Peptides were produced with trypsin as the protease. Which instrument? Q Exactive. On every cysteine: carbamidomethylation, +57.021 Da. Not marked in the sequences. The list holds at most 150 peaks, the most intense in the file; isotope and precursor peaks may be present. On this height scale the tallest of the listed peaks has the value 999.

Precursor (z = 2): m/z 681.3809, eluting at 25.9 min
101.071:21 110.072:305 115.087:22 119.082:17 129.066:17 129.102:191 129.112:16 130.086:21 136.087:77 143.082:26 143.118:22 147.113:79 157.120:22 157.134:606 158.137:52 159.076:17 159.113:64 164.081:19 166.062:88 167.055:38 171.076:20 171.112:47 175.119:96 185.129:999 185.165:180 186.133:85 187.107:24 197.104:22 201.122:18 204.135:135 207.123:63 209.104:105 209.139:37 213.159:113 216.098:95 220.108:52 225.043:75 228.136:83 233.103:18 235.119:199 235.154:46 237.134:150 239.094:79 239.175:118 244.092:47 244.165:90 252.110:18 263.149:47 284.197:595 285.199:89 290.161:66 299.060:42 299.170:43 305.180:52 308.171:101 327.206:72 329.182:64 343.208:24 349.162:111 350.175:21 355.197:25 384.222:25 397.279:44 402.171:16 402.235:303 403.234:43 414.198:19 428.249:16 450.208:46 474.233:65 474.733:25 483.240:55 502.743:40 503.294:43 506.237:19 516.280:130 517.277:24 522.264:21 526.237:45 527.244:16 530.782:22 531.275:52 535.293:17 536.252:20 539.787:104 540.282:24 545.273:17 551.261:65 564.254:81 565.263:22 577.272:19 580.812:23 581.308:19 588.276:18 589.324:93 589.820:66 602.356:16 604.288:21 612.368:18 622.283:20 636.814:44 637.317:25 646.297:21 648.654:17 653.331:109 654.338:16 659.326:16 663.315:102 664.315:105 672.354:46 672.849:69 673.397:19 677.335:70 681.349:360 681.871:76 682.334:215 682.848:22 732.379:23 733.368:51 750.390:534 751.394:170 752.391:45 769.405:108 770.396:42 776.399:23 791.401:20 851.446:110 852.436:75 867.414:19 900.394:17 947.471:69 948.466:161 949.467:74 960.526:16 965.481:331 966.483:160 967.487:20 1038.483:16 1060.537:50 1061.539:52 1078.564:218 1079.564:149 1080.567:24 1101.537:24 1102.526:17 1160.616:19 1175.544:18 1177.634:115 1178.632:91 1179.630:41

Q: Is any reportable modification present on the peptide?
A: Modifications to report: none.

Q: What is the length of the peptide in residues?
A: Residue count: 13.

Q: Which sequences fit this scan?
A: {"AIVLNTPHNPTGK": "confident, 99%"}

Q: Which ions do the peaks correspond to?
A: {"147.113": "y1", "204.135": "y2", "305.180": "y3", "402.235": "y4", "516.280": "y5", "653.331": "y6", "750.390": "y7", "851.446": "y8", "965.481": "y9", "483.240": "y9++", "1078.564": "y10", "539.787": "y10++", "1177.634": "y11", "589.324": "y11++", "185.129": "b2", "284.197": "b3", "397.279": "b4", "612.368": "b6", "960.526": "b9", "129.102": "y1-H2O", "130.086": "y1-NH3", "187.107": "y2-NH3", "384.222": "y4-H2O", "732.379": "y7-H2O", "733.368": "y7-NH3", "947.471": "y9-H2O", "474.233": "y9-H2O++", "1061.539": "y10-NH3", "530.782": "y10-H2O++", "531.275": "y10-NH3++", "1160.616": "y11-NH3", "580.812": "y11-NH3++", "157.134": "a2", "159.076": "internal TG", "185.165": "internal IV-CO", "207.123": "internal PH-CO", "213.159": "internal IV", "216.098": "internal NT", "228.136": "internal LN", "235.119": "internal PH", "252.110": "internal HN", "329.182": "internal LNT", "349.162": "internal PHN", "428.249": "internal VLNT", "450.208": "internal NTPH", "604.288": "internal PHNPTG", "110.072": "Imm-H", "158.137": "a2 M+1", "186.133": "b2 M+1", "285.199": "b3 M+1", "403.234": "y4 M+1", "474.733": "y9-H2O++ M+1", "581.308": "y11-NH3++ M+1", "589.820": "y11++ M+1", "654.338": "y6 M+1", "751.394": "y7 M+1", "752.391": "y7 M+2", "966.483": "y9 M+1", "967.487": "y9 M+2", "1079.564": "y10 M+1", "1080.567": "y10 M+2", "1178.632": "y11 M+1", "1179.630": "y11 M+2"}

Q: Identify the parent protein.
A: Transaminase (FRAAL6066, Q0RCY4), residues 172 to 184.

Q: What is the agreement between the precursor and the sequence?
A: Theoretical m/z 681.3804; mass error +0.7 ppm.

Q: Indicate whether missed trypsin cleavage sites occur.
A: Count: 0.

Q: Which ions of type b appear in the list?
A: b2, b3, b4, b6 and b9.